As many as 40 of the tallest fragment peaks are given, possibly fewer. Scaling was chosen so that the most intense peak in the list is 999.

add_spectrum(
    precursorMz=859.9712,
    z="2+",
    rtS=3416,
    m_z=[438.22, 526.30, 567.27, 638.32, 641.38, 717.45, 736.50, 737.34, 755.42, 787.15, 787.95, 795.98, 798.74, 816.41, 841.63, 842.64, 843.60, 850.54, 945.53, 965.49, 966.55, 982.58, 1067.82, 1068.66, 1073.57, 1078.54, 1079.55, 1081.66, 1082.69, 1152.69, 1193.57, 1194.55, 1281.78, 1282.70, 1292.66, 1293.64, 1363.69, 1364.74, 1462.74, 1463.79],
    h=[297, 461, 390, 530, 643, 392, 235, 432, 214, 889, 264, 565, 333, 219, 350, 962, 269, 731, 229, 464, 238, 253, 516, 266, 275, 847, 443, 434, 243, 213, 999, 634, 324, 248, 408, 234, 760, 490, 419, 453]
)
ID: KQVAVDLDIVAEYQK (prob. 0.99)
Precursor mass error: +1.6 ppm
Cleavages seen: 12 of 14
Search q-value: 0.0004
Peak identities: 1193.57: y10; 787.15: b14²⁺ or y14-H2O²⁺; 1078.54: y9; 1363.69: y12; 850.54: y7; 641.38: b6; 1194.55: y10 13C; 795.98: y14²⁺; 638.32: y5; 1364.74: y12 13C; 965.49: y8; 526.30: b5; 1463.79: y13 13C; 1079.55: y9 13C; 1081.66: b10; 737.34: y6; 1462.74: y13; 1292.66: y11; 567.27: y4; 1281.78: b12; 438.22: y3; 982.58: b9; 1282.70: b12 13C; 1082.69: b10 13C; 966.55: y8 13C; 736.50: b7-H2O; 1293.64: y11 13C; 1152.69: b11

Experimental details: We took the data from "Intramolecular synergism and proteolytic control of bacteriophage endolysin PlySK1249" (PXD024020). The study covers Streptococcus agalactiae FSL S3-026 and Streptococcus dysgalactiae subsp. equisimilis SK1249. Peptides were generated by digestion with trypsin. Expect fragment mass errors of up to 0.5 m/z.